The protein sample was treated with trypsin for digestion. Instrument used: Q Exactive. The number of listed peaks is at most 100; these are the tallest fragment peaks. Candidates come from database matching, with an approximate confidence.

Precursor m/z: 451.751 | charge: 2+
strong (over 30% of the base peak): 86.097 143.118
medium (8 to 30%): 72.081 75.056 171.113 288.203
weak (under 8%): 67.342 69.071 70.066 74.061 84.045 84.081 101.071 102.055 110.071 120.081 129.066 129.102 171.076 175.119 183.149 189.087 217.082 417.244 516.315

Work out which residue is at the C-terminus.
Arginine, i.e. R.

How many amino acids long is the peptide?
The peptide is 8 residues long.

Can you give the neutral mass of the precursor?
The calculation (m/z − 1.00728) × 2 returns 901.487 Da.

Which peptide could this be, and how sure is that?
#1 GITDVEIR - 90%
#2 KEEVELR - 5%

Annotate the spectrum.
72.081: immonium V | 74.061: immonium T | 84.045: immonium E-H2O | 86.097: immonium L/I | 102.055: immonium E | 143.118: a2 | 171.113: b2 | 175.119: y1 | 189.087: internal TD-CO | 217.082: internal TD | 288.203: y2 | 417.244: y3 | 516.315: y4

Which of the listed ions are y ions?
y1, y2, y3 and y4.

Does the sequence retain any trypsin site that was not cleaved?
No.

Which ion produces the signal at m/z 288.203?
That peak, m/z 288.203, is y2: the last 2 residues (IR), charge 1+.

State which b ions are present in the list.
b2.